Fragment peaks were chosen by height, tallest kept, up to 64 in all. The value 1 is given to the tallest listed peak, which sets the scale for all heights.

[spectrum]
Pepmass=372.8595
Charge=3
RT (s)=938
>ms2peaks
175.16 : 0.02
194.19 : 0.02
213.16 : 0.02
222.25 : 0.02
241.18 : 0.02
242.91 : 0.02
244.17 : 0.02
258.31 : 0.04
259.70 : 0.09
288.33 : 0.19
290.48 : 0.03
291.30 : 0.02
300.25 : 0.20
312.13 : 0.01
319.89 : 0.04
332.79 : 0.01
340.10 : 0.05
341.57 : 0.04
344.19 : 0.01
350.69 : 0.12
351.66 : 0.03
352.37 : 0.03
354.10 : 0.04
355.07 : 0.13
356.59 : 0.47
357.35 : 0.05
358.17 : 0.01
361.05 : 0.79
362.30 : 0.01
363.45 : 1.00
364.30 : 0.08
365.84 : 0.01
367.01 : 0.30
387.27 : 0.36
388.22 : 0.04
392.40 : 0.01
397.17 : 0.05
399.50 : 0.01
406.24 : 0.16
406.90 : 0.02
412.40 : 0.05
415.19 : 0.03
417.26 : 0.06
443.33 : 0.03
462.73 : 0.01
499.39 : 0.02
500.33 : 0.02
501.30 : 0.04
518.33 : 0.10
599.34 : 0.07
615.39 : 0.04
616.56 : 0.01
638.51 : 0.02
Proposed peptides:
1. TREPDTELR (confidence 99%)
Elemental formula: C45H77N15O18 | Matched intensity: 37% | Measured neutral mass: 1115.557 Da | Residues the ladder does not order: T1-R2
Peak annotations:
175.16	y1
288.33	y2
417.26	y3
518.33	y4
259.70	y4 2+
258.31	b2
387.27	b3
242.91	b4 2+
599.34	b5
300.25	b5 2+
350.69	b6 2+
415.19	b7 2+
501.30	y4-NH3
615.39	y5-H2O
406.24	b7-H2O 2+
367.01	parent-H2O 3+
388.22	b3 isotope
616.56	y5-H2O isotope

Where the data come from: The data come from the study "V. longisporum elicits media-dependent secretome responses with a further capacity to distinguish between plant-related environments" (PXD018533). The analysed material came from Verticillium longisporum. Conditions of this sample: strain: Vl43; material: culture supernatant (exoproteome); medium: simulated xylem medium; time: 4 days in test medium after 4 days pre-culture. The protein sample was treated with trypsin for digestion. Fragmentation by CID; spectra measured on LTQ Orbitrap Velos. Fragments were measured at unit resolution, so match them within 0.5 m/z.